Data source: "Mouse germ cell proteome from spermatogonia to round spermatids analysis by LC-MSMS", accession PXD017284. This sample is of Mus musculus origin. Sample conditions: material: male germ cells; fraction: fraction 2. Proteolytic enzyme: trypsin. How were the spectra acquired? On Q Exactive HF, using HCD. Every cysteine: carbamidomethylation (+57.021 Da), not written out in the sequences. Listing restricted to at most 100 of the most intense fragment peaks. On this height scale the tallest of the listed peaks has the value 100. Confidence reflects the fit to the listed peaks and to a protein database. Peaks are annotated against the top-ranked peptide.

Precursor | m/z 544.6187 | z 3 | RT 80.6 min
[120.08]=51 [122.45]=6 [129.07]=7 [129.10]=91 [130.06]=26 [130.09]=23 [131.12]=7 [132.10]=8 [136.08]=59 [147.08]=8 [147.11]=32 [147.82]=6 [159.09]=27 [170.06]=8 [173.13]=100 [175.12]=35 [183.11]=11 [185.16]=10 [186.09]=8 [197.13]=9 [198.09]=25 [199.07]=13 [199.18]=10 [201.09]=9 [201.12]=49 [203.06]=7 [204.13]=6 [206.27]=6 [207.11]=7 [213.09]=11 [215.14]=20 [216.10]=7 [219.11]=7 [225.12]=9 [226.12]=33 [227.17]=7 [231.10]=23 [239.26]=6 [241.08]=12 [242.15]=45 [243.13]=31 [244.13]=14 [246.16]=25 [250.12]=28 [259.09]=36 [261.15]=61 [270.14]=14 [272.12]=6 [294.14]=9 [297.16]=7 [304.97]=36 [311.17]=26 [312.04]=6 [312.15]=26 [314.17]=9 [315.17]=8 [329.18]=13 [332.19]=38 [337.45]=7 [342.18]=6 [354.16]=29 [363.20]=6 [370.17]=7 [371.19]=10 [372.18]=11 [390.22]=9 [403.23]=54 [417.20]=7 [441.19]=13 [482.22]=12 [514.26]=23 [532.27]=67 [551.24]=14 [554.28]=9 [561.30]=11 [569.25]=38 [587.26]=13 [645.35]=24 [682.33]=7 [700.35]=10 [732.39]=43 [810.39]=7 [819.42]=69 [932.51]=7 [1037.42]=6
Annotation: {"y1 +K": 147.11, "y2 +N": 261.15, "y3 +A": 332.19, "y4 +A": 403.23, "y5 +E": 532.27, "y6 +L": 645.35, "y7 +S": 732.39, "y8 +S": 819.42, "b2 +EE": 259.09, "b3 +L": 372.18, "b5 +QS": 587.26, "b6 +L": 700.35, "y1-H2O": 129.10, "y1-NH3": 130.09, "y2-NH3": 244.13, "y3-NH3": 315.17, "y5-H2O": 514.26, "b2-H2O": 241.08, "b3-H2O": 354.16, "b4-H2O": 482.22, "b5-H2O": 569.25, "b6-H2O": 682.33, "a2": 231.10, "internal-EAA": 272.12, "internal-LQS-H2O": 311.17, "internal-LEA": 314.17, "internal-LQS": 329.18, "internal-ELQ": 371.19, "internal-SSLE": 417.20}
Top candidate: EELQSLISSLEAANK - high, 99%
Modifications: none
Molecular formula: C69H118N18O27
Calculated monoisotopic mass: 1630.8414 Da
Error: -4.4 ppm
Intensity explained: 46%
Bonds covered: 12 of 14
Species: Mus musculus
Observed mass: 1630.834 Da
Order taken from the database: Q4-S5